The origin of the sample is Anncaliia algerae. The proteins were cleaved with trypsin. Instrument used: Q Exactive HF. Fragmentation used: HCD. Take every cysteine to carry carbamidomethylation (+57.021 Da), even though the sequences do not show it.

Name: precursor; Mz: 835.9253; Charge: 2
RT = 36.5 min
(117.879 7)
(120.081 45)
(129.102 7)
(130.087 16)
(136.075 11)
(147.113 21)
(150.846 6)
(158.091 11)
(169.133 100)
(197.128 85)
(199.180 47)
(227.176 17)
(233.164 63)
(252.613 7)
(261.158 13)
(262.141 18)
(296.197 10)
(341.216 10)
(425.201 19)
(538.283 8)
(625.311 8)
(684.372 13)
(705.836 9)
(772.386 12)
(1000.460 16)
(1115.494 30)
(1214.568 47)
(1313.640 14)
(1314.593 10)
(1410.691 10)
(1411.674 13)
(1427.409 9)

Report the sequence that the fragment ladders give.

The precursor has m/z 835.9253 and charge 2+, which gives a neutral mass of 1669.836 Da.

The y series is read from the C-terminus and starts from water plus a proton (19.018):
y1 147.113: +128.095 = K
y2 262.141: +115.028 = D
y3 425.201: +163.060 = Y
y4 538.283: +113.082 = L/I
y5 625.311: +87.028 = S
y6 772.386: +147.075 = F
y8 1000.460: +228.074 = a gap consistent with M + P, or N + N
y9 1115.494: +115.034 = D
y10 1214.568: +99.074 = V
y11 1313.640: +99.072 = V
y12 1410.691: +97.051 = P
Spacing between the final y ion and MH+: 260.15 = a gap consistent with F + L/I

Partial sequence: [260.15]PVVD[228.074]FSLYDK. Leu and Ile weigh the same, so both are written L.

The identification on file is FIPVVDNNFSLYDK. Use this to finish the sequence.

FI accounts for the 260.15 gap (calc. 260.152).
NN accounts for the 228.074 gap (calc. 228.086).
Peptide mass: 1669.835 Da (calculated).

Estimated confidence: 99%
Matched peaks: 120.08 (imm. F), 129.10 (y1-H2O), 130.09 (y1-NH3), 136.08 (imm. Y), 147.11 (y1), 169.13 (internal-PV-CO), 197.13 (internal-PV), 233.16 (a2), 261.16 (b2), 262.14 (y2), 296.20 (internal-PVV), 425.20 (y3), 538.28 (y4), 625.31 (y5), 705.84 (y12 2+), 772.39 (y6), 1000.46 (y8), 1115.49 (y9), 1214.57 (y10), 1313.64 (y11), 1410.69 (y12)